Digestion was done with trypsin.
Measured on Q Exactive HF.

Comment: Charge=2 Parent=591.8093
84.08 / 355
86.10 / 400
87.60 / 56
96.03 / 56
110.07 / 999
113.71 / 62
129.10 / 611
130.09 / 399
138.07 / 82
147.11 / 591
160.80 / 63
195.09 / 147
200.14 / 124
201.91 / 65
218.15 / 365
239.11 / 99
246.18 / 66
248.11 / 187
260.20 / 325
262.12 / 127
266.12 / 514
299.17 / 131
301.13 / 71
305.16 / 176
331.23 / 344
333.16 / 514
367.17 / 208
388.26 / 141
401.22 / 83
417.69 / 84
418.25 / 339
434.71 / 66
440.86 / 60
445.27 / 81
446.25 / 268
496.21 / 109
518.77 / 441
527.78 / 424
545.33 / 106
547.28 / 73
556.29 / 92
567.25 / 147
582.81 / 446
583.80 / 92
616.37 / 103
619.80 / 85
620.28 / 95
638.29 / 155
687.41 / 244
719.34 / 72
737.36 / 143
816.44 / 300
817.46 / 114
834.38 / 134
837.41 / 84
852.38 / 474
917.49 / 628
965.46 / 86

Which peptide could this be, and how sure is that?
AGHTEAAVDLAK
Chance of being right: 99%

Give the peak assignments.
110.07 H immonium, 917.49 y9, 129.10 y1-H2O, 147.11 y1, 266.12 b3, 852.38 b9, 582.81 prec-H2O(2+), 518.77 y10-H2O(2+), 527.78 y10(2+), 86.10 L/I immonium, 130.09 y1-NH3, 218.15 y2, 84.08 K-NH3 immonium, 331.23 y3, 816.44 y8, 687.41 y7, 367.17 b4, 248.11 b3-H2O, 638.29 b7, 567.25 b6, 195.09 int. GH, 737.36 b8, 834.38 b9-H2O, 200.14 y2-H2O, 496.21 b5, 545.33 y5, 616.37 y6, 239.11 int. HT, 620.28 b7-H2O, 556.29 y11(2+), 965.46 b10, 417.69 b9-H2O(2+), 547.28 y11-H2O(2+), 719.34 b8-H2O